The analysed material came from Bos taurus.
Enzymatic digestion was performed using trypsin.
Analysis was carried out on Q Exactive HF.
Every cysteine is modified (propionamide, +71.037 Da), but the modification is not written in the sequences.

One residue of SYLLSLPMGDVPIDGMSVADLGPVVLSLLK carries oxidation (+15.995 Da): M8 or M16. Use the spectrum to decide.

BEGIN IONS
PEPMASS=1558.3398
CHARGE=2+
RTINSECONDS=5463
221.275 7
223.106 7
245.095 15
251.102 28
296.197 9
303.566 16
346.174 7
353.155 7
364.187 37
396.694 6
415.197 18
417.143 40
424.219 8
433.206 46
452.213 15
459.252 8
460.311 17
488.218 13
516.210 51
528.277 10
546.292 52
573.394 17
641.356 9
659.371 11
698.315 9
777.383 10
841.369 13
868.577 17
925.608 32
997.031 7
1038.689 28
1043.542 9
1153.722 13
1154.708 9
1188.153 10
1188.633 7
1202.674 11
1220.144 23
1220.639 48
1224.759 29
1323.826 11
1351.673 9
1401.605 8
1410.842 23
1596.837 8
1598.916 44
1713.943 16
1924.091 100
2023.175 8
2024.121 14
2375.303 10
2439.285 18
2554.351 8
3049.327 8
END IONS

The answer is M8, corresponding to SYLLSLPM[+15.9949]GDVPIDGMSVADLGPVVLSLLK. When tested against y(16) at 1598.916, y(17) at 1713.943 and y(19) at 1924.091, the placement at M8 holds and the placement at M16 does not.

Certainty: 99%
Fragment matches: [(1924.091, "y(19)"), (546.292, "b(5)-H2O"), (516.210, "PM[+15.9949]GDV internal"), (1220.639, "y(24)²⁺+i"), (1598.916, "y(16)"), (417.143, "PM[+15.9949]GD internal"), (364.187, "b(3)"), (925.608, "y(9)"), (1224.759, "y(12)"), (251.102, "b(2)"), (1038.689, "y(10)"), (1410.842, "y(14)"), (1220.144, "y(24)²⁺"), (415.197, "LPM[+15.9949]G internal"), (2439.285, "y(24)"), (460.311, "y(4)"), (573.394, "y(5)"), (868.577, "y(8)"), (1713.943, "y(17)"), (245.095, "PM[+15.9949] internal"), (1153.722, "y(11)"), (659.371, "b(6)-H2O"), (1323.826, "y(13)"), (1188.153, "y(24)-CH4SO²⁺"), (296.197, "PVV internal"), (2023.175, "y(20)"), (459.252, "b(4)-H2O"), (346.174, "b(3)-H2O"), (223.106, "a(2)")]